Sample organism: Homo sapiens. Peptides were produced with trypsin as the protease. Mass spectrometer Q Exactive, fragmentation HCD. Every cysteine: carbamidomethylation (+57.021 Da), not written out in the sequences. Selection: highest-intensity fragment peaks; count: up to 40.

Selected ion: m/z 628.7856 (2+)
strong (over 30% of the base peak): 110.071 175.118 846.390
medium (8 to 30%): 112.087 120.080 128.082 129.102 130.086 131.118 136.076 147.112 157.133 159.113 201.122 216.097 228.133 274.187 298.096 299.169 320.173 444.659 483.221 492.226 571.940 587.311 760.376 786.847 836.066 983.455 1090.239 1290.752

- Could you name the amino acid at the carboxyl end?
  Arginine, R.

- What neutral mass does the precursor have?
  1255.557 Da, where the mass equals 2 times (m/z − 1.00728).

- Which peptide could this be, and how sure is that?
  1) LCHPCWEVR [95%]

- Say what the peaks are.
  y1 = 175.12; y2 = 274.19; y6 = 846.39; y7 = 983.46; y7^2 = 492.23; y7-H2O^2 = 483.22; CH internal = 298.10; imm(H) = 110.07; imm(R-NH3) = 112.09

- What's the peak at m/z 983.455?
  m/z 983.455 is labelled y7, which refers to the last 7 residues (HPCWEVR), charge 1+.

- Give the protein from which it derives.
  Integrator complex assembly factor BRAT1 (BRAT1, Q6PJG6), residues 509 to 517.